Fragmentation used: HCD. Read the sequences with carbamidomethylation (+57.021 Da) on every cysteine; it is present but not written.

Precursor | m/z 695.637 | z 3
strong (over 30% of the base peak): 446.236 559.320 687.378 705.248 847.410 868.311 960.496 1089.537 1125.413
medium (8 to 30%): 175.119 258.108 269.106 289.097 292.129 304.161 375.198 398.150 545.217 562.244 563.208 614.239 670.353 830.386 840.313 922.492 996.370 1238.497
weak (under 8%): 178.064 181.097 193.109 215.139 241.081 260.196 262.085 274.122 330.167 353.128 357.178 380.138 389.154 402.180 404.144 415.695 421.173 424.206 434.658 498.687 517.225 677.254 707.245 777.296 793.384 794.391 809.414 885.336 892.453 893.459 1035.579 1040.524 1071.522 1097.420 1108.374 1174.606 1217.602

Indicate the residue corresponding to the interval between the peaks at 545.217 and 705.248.
For a gap of 160.031, the match is cysteine (C) with carbamidomethylation, with residue mass 160.031.

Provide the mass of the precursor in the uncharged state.
From (m/z − 1.00728) × 3 we get 2083.889 Da.

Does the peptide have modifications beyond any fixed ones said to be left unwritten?
Modifications to report: none.

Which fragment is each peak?
175.12 is y1, 304.16 is y2, 375.20 is y3, 446.24 is y4, 559.32 is y5, 687.38 is y6, 847.41 is y7, 424.21 is y7^2, 960.50 is y8, 1089.54 is y9, 1217.60 is y10, 269.11 is b2, 398.15 is b3, 545.22 is b4, 705.25 is b5, 353.13 is b5^2, 868.31 is b6, 434.66 is b6^2, 996.37 is b7, 498.69 is b7^2, 1125.41 is b8, 563.21 is b8^2, 1238.50 is b9, 670.35 is y6-NH3, 830.39 is y7-NH3, 415.70 is y7-NH3^2, 1071.52 is y9-H2O, 380.14 is b3-H2O, 517.23 is a4, 677.25 is a5, 840.31 is a6, 1097.42 is a8, 258.11 is int(QE), 274.12 is int(LC), 289.10 is int(CQ), 292.13 is int(YQ), 402.18 is int(LCQ), 421.17 is int(YQE)

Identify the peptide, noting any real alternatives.
HMEFCYQELCQLAAER (0.99)

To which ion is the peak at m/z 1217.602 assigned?
The annotation at m/z 1217.602 is y10, which stands for the last 10 residues (QELCQLAAER), charge 1+.

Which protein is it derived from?
Spectrin beta chain, non-erythrocytic 1 (SPTBN1, Q01082), residues 615 to 630.

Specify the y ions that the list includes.
y1, y2, y3, y4, y5, y6, y7, y8, y9 and y10.